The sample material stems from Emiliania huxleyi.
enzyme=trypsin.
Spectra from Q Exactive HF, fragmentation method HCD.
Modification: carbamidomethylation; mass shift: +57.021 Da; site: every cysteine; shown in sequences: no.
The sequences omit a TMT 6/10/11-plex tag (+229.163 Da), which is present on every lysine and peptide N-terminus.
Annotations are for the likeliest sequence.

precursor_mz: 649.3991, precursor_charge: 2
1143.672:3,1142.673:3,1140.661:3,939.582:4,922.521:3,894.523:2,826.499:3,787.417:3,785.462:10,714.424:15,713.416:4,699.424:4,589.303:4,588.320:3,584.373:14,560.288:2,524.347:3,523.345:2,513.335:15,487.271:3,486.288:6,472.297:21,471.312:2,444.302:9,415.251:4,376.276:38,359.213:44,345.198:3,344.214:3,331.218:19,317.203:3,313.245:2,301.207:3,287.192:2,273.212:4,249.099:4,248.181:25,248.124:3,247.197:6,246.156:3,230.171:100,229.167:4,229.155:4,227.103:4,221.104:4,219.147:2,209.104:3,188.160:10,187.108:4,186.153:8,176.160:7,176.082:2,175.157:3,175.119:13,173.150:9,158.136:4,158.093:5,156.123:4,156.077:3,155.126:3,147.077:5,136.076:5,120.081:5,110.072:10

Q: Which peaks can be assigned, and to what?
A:
- 376.276: y1
- 513.335: y2
- 584.373: y3
- 713.416: y4
- 826.499: y5
- 939.582: y6
- 359.213: b1
- 472.297: b2
- 714.424: b4
- 785.462: b5
- 922.521: b6
- 331.218: a1
- 444.302: a2
- 894.523: a6
- 110.072: immonium H
- 230.171: intact tag

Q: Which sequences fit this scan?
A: EILEAHK (firm)

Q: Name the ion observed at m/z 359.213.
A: That's b1 at m/z 359.213, in other words the first residue (E), charge 1+.